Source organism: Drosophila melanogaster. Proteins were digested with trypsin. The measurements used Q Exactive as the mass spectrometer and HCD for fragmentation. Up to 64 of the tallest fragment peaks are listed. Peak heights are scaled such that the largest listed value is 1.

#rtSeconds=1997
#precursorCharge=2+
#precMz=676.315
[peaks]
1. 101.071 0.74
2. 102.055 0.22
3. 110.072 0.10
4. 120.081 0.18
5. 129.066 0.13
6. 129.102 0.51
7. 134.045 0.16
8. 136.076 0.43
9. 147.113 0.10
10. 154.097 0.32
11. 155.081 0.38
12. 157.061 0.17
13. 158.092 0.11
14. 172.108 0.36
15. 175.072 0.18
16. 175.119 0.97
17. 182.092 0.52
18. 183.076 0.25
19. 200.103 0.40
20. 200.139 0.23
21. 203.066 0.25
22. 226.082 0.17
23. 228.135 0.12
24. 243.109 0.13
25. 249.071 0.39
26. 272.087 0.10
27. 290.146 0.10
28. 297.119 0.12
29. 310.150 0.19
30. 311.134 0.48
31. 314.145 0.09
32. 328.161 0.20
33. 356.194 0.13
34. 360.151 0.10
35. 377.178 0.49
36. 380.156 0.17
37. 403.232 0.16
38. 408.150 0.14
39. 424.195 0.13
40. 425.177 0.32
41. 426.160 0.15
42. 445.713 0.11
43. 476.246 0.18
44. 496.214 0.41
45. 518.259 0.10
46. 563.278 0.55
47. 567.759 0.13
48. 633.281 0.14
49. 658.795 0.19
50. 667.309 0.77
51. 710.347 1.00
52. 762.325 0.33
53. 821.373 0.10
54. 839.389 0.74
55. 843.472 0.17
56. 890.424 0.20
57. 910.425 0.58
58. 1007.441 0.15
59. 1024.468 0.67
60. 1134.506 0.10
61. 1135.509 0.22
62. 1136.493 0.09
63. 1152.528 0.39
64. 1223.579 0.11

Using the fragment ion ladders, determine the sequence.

The precursor at m/z 676.315, charge 2+, has a neutral mass of 1350.615 Da.

Start at 19.018 (water plus a proton) and follow the y series from the C-terminus:
y1 175.119: +156.101 = R
y2 290.146: +115.027 = D
y3 377.178: +87.032 = S
y4 476.246: +99.068 = V
y5 563.278: +87.032 = S
y6 710.347: +147.069 = F
y7 839.389: +129.042 = E
y8 910.425: +71.036 = A
y9 1024.468: +114.043 = N
y10 1152.528: +128.060 = Q
From the final y ion to the whole peptide (MH+): 199.09 = a gap that could be A + Q

b ladder, starting at 1.007 for a proton, read from the N-terminus:
b2 200.103: +199.096 = a gap that could be A + Q
b3 328.161: +128.058 = Q

Putting the steps together: (199.096 Da)QNAEFSVSDR. This is not a full sequence.

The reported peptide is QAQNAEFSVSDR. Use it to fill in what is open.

199.096 = QA (calculated 199.096)
The whole peptide comes to 1350.616 Da, against 1350.615 measured.

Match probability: 99%
Annotation: 101.071 a1; 102.055 E immonium; 120.081 F immonium; 158.092 y1-17; 172.108 a2; 175.072 SD-28 internal; 175.119 y1; 182.092 b2-18; 183.076 b2-17; 200.103 b2; 203.066 SD internal; 243.109 QN internal; 290.146 y2; 310.150 b3-18; 311.134 b3-17; 314.145 AQN internal; 328.161 b3; 360.151 y3-17; 377.178 y3; 424.195 b4-18; 425.177 b4-17; 476.246 y4; 496.214 b5-17; 563.278 y5; 567.759 y10-18^2+; 667.309 prec-18^2+; 710.347 y6; 821.373 y7-18; 839.389 y7; 910.425 y8; 1007.441 y9-17; 1024.468 y9; 1135.509 y10-17; 1152.528 y10